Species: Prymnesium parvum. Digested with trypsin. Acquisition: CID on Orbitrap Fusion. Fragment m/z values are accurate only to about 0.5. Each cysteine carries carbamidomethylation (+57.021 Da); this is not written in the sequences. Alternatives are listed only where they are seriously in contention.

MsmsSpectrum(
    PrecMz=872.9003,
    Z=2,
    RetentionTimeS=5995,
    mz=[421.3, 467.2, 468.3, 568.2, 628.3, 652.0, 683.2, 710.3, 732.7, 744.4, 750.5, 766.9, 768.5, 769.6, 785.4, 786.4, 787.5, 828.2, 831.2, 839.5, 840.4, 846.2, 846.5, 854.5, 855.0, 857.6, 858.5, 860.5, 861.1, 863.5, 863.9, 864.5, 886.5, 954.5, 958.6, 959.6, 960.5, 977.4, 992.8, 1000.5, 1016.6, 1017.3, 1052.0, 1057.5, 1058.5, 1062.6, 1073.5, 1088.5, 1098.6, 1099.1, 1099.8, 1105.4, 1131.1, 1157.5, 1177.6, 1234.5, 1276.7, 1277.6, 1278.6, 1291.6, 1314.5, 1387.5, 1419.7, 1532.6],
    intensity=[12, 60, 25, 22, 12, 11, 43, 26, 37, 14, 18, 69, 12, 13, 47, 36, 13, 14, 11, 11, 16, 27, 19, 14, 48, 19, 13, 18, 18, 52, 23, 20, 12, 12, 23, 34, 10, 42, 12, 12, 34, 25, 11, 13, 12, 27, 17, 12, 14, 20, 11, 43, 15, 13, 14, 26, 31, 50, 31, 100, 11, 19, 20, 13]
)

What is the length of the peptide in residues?
Its length is 14 residues.

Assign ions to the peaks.
y4 at 568.2 | y5 at 683.2 | y11++ at 710.3 | y12++ at 766.9 | b7 at 768.5 | prec-H2O++ at 863.5 | y7 at 977.4 | b9 at 1062.6 | y8 at 1105.4 | b10 at 1177.6 | y9 at 1234.5 | y10 at 1291.6 | y11 at 1419.7 | y12 at 1532.6

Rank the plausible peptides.
VILQGEQMYDFMDR
Posterior probability: 99%
Other possibilities: none close

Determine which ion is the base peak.
What appears at m/z 1291.6 is y10, namely the last 10 residues (GEQMYDFMDR), charge 1+.

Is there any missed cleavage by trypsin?
No, none.